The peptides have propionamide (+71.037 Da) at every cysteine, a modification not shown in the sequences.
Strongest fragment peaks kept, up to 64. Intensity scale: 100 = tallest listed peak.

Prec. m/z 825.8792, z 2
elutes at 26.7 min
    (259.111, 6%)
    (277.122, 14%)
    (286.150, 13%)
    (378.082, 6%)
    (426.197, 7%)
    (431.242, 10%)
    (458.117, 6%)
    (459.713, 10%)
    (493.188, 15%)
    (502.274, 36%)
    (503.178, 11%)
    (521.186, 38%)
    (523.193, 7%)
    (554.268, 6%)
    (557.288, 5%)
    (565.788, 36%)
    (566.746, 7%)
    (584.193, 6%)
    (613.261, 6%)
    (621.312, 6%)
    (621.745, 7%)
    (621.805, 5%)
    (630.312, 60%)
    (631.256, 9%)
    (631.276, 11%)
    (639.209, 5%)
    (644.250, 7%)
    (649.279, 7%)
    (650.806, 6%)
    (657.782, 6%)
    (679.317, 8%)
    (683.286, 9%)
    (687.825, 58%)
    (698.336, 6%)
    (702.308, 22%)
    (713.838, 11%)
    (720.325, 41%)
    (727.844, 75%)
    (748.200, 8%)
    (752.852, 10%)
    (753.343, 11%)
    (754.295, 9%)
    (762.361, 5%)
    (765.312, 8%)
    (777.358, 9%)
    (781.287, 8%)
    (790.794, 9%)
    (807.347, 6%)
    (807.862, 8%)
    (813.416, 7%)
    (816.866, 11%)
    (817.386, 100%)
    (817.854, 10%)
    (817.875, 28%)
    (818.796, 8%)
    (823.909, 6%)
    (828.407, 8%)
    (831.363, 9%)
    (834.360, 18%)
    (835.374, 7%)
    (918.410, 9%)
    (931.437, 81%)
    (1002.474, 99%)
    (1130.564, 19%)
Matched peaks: b(2)-H2O = 259.111, b(2) = 277.122, y(2)-NH3 = 286.150, y(3) = 431.242, y(4) = 502.274, b(4)-H2O = 503.178, b(4) = 521.186, y(9)²⁺ = 565.788, y(10)-H2O²⁺ = 621.312, y(10)-NH3²⁺ = 621.805, y(10)²⁺ = 630.312, b(5)-H2O = 631.276, b(5) = 649.279, y(11)-NH3²⁺ = 679.317, y(11)²⁺ = 687.825, b(6)-H2O = 702.308, b(6) = 720.325, p-H2O²⁺ = 816.866, y(6) = 817.386, b(7) = 834.360, y(7) = 931.437, y(8) = 1002.474, y(9) = 1130.564
Candidates, best first:
1. FEDEKANWEAQQR, 99%
Molecular formula: C71H103N21O25 | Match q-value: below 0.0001 | From protein: Septin-7 (SEPTIN7, Q16181) | Protein positions: 404-416 | Protein's organism: Homo sapiens | Cleavage: one end was not made by the enzyme

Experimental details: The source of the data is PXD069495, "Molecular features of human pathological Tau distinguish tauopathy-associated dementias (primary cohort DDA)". The sample was taken from Homo sapiens. Sample conditions: material: cerebral cortex; clinical group: Alzheimer disease; extract: sarkosyl-insoluble fraction. The proteins underwent trypsin digestion. Instrument = timsTOF Pro.